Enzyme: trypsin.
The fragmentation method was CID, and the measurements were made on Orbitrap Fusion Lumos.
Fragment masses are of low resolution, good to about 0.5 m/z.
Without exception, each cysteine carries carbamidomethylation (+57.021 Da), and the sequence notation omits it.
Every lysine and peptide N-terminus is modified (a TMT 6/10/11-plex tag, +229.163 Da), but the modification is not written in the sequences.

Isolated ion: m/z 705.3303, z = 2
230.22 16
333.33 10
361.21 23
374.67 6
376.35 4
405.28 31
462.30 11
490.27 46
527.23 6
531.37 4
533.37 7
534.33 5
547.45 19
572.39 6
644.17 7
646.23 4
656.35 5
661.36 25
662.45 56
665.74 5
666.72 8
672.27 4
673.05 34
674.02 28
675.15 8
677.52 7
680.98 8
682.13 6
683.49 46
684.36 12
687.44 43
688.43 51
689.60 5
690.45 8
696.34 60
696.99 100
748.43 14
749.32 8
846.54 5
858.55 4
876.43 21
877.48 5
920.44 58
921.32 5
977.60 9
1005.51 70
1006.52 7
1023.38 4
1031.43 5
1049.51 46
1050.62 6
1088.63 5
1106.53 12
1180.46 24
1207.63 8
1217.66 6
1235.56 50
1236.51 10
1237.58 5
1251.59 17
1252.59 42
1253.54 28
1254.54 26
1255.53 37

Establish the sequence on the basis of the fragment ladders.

The precursor has m/z 705.3303 and charge 2+, which gives a neutral mass of 1408.646 Da.

The y-ion series, read from the C-terminus, with a start of 19.018 (water plus a proton):
y 405.28: +386.26 = a gap that this step does not resolve
y 534.33: +129.05 = E
y 662.45: +128.12 = Q
y 920.44: +257.99 = maybe E + E
y 1049.51: +129.07 = E
The whole peptide (MH+) lies 360.14 above the last y ion, matching M with the terminal +229.16

Take a proton (1.007) as the start and read the b series from the N-terminus:
b1 361.21: +360.20 = M with the terminal +229.16
b2 490.27: +129.06 = E
b3 547.45: +57.18 = G
b4 661.36: +113.91 = N
b5 748.43: +87.07 = S
b6 876.43: +128.00 = Q
b7 1005.51: +129.08 = E
b8 1106.53: +101.02 = T
b9 1235.56: +129.03 = E
MH+ - H2O - last b ion: 156.08 = R

Match: MEGNSQETER, calculated mass 1408.646 Da.

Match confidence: very high
Peak annotations:
a1: 333.33
b1: 361.21
y3: 405.28
a2: 462.30
b2: 490.27
y4: 534.33
b3: 547.45
b4: 661.36
y5: 662.45
precursor-H2O²⁺: 696.34
b5: 748.43
b6-H2O: 858.55
b6: 876.43
b6 iso1: 877.48
y8: 920.44
y8 iso1: 921.32
b7: 1005.51
b7 iso1: 1006.52
y9-H2O: 1031.43
y9: 1049.51
y9 iso1: 1050.62
b8-H2O: 1088.63
b8: 1106.53
a9: 1207.63
b9-H2O: 1217.66
b9: 1235.56
b9 iso1: 1236.51